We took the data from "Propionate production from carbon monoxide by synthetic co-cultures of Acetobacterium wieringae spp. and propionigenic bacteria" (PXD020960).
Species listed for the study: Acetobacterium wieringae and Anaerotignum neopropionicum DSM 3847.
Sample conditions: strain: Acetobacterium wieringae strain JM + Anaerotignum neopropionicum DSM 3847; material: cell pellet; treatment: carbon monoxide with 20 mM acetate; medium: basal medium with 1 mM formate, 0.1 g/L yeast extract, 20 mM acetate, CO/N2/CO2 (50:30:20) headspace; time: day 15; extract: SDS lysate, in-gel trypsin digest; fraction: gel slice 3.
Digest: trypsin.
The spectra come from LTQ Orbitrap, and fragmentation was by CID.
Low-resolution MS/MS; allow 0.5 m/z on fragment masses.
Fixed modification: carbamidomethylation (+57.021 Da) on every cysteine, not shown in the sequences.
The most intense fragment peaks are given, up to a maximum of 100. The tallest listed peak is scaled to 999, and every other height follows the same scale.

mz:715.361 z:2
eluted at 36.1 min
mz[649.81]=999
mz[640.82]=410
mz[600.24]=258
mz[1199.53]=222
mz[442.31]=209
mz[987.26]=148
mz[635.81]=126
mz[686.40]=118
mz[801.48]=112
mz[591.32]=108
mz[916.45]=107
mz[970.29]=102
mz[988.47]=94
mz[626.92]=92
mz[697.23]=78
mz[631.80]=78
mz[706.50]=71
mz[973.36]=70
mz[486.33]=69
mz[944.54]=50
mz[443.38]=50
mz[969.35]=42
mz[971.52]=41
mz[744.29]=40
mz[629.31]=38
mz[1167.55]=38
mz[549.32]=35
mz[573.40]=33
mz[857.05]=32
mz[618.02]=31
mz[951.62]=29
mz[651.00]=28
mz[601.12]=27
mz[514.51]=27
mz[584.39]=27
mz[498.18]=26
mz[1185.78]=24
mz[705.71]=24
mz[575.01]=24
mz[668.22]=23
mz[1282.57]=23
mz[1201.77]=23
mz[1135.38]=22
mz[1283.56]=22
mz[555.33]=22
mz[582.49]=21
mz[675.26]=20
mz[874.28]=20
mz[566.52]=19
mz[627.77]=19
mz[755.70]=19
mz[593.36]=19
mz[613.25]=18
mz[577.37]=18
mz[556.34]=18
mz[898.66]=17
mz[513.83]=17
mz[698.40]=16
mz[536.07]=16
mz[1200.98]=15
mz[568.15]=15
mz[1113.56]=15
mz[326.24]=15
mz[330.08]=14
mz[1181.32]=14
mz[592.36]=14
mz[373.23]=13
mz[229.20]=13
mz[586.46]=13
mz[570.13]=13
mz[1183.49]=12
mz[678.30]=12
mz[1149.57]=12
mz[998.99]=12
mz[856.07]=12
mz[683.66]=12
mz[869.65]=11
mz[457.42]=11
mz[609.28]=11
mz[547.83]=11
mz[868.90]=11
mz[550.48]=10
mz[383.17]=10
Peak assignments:
- b4, 486.33
- y5, 514.51
- b5-H2O, 555.33
- b5, 573.40
- b11-H2O(2+), 591.32
- b11(2+), 600.24
- y6, 629.31
- b12-H2O(2+), 640.82
- b12(2+), 649.81
- b6, 686.40
- parent-H2O(2+), 706.50
- y7, 744.29
- b7, 801.48
- b8, 916.45
- y9, 944.54
- b9, 973.36
- b11, 1199.53
Rank 1: RSELSLDDGPEVL
Assignment confidence: almost certain, 99%
Lower-ranked matches: none in contention
Formula: C60H100N16O24 | Calculated monoisotopic mass: 1428.7096 Da | Cleavages seen: 8 of 12 | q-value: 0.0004 | From protein: Cell division protein SepF (sepF, A0A1F2PH89) | Cleavage: one end was not made by the enzyme | Residues whose order the peaks leave open: R1-L4, P10-E11